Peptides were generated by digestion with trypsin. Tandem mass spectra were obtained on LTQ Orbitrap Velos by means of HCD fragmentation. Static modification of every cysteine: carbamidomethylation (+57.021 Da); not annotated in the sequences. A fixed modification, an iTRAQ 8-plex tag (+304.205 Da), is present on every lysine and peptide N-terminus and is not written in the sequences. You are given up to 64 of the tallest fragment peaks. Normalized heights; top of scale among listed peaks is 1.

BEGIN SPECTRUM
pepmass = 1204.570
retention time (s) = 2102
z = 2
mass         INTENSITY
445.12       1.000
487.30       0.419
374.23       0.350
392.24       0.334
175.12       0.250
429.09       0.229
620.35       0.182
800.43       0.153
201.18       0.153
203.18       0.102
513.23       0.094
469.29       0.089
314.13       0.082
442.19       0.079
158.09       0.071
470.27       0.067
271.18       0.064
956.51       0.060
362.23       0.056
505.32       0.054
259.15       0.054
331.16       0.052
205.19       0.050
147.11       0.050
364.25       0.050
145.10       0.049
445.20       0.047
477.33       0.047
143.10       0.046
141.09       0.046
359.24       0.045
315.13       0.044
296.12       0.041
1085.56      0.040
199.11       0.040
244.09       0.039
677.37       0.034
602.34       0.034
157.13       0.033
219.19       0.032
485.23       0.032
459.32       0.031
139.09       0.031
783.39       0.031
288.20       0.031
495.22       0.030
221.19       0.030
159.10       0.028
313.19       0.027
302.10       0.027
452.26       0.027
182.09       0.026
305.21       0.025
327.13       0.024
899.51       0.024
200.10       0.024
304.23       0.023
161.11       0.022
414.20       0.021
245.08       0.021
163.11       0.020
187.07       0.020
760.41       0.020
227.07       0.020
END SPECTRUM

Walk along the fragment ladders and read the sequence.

From precursor m/z 1204.570 and charge 2+, the neutral mass comes to 2407.125 Da.

The y series is read from the C-terminus and starts from water plus a proton (19.018):
y1 175.12: +156.10 = R
y2 288.20: +113.08 = L/I
y3 359.24: +71.04 = A
y4 487.30: +128.06 = Q
y5 602.34: +115.04 = D
y7 800.43: +198.09 = a mass that would fit P + T
y8 899.51: +99.08 = V
y9 956.51: +57.00 = G
y10 1085.56: +129.05 = E
Subtract the last y ion from the whole peptide (MH+): 1322.57 = an open gap

Reading from the N-terminal end, the b series starts at a proton (1.007):
b1 392.24: +391.23 = S with the terminal +304.21
b2 505.32: +113.08 = L/I
b3 620.35: +115.03 = D
b4 677.37: +57.02 = G

From b 677.37, y 1085.56 and the neutral mass: 646.21 = an open gap

Putting the steps together: SLDG<gap 646.21>EGV<gap 198.09>DQALR. This is not a full sequence. Each L may be isoleucine.

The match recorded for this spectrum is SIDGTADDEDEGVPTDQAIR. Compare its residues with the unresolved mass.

TADDED weighs 646.208, for the gap of 646.21.
PT weighs 198.100, for the gap of 198.09.
The peptide's calculated mass is 2407.129 Da.

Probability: 99%
Peak annotations: 158.09 -> y1-NH3, 175.12 -> y1, 271.18 -> y2-NH3, 288.20 -> y2, 296.12 -> PTD-H2O internal, 302.10 -> ADD internal, 305.21 -> tag ion, 313.19 -> QAI internal, 314.13 -> PTD internal, 315.13 -> DQA internal, 359.24 -> y3, 364.25 -> a1, 392.24 -> b1, 442.19 -> PTDQ internal, 469.29 -> y4-H2O, 470.27 -> y4-NH3, 477.33 -> a2, 487.30 -> y4, 505.32 -> b2, 513.23 -> PTDQA internal, 602.34 -> y5, 620.35 -> b3, 677.37 -> b4, 760.41 -> b5-H2O, 783.39 -> y7-NH3, 800.43 -> y7, 899.51 -> y8, 956.51 -> y9, 1085.56 -> y10